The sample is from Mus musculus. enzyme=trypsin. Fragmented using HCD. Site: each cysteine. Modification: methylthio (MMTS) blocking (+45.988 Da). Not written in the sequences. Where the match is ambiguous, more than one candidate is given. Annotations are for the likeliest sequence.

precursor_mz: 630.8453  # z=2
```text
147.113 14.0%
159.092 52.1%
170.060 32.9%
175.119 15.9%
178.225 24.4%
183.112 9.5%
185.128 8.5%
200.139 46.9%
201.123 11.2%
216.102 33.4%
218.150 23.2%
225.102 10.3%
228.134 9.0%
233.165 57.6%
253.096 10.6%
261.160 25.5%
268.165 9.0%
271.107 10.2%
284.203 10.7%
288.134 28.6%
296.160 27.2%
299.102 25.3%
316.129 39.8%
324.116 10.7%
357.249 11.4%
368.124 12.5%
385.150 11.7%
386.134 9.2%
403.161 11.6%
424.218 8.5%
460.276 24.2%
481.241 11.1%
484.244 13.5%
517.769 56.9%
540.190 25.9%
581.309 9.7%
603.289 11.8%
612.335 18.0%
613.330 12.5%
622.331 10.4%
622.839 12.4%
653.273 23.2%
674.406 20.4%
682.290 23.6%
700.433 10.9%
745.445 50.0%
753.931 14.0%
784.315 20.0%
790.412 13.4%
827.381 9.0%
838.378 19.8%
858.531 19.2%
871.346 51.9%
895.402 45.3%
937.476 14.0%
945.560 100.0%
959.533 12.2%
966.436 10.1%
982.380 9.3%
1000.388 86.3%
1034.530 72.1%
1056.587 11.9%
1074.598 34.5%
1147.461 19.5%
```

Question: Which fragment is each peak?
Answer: y1 at 147.113; y2 at 218.150; y4 at 460.276; y6 at 674.406; y7 at 745.445; y8 at 858.531; y9 at 945.560; y10 at 1074.598; b2 at 316.129; b3 at 403.161; y2-H2O at 200.139; y2-NH3 at 201.123; y10-H2O at 1056.587; b3-H2O at 385.150; a2 at 288.134; precursor-NH3 2+ at 622.331; immonium W at 159.092; precursor-NH3 2+ 13C at 622.839

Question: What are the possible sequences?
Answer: WESIATILEAK (99%)

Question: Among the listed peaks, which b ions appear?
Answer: b2 and b3.

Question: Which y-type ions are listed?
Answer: y1, y2, y4, y6, y7, y8, y9 and y10.

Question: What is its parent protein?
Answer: Chromosome-associated kinesin KIF4 (Kif4, P33174), residues 855 to 865.

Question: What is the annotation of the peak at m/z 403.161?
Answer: The peak at m/z 403.161 is b3: the first 3 residues (WES), charge 1+.